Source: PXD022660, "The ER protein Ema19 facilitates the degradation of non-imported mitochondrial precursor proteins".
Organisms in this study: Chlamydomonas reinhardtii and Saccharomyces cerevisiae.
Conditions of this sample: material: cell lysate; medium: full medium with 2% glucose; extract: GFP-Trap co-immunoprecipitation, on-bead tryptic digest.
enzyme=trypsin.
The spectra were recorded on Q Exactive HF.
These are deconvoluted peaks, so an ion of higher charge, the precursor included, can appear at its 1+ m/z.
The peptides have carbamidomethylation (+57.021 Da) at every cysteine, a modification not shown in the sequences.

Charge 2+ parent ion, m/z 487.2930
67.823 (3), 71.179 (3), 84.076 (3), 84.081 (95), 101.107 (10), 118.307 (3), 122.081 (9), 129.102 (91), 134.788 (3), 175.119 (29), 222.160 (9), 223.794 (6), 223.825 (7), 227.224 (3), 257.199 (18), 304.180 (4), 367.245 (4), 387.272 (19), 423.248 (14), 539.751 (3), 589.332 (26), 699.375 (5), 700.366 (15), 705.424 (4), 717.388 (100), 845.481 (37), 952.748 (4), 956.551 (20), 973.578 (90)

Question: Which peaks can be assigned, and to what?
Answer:
y1 +R	175.12
y3 +VL	387.27
y5 +SD	589.33
y6 +Q	717.39
y7 +K	845.48
y7^2+	423.25
b2 +KK	257.20
y6-H2O	699.38
y6-NH3	700.37
b3-H2O	367.25
a1	101.11
parent	973.58
K-NH3 immonium	84.08

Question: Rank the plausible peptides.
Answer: KKQSDVLR
Confidence in the match: 99%

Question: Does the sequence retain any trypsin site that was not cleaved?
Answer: Missed after K1 and K2; count 2.

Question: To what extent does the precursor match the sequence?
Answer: The m/z calculates to 487.2931, so the error is -0.2 ppm.